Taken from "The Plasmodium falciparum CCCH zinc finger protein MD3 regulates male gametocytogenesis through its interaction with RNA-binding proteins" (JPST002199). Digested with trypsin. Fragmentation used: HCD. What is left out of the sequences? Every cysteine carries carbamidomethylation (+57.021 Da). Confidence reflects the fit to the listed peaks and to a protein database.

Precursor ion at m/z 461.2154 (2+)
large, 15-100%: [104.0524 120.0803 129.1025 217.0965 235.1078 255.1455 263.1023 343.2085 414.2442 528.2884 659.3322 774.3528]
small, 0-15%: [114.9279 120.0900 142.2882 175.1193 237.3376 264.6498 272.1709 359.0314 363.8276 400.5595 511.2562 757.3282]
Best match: FDMNAAPR (almost certain)
Elemental formula: C39H60N12O12S
Precursor mass error: -1.3 ppm
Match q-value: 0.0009
Assigned peaks: [(175.1193, "y1"), (272.1709, "y2"), (343.2085, "y3"), (414.2442, "y4"), (528.2884, "y5"), (264.6498, "y5++"), (659.3322, "y6"), (774.3528, "y7"), (263.1023, "b2"), (255.1455, "y2-NH3"), (511.2562, "y5-NH3"), (757.3282, "y7-NH3"), (235.1078, "a2"), (104.0524, "imm M"), (120.0803, "imm F")]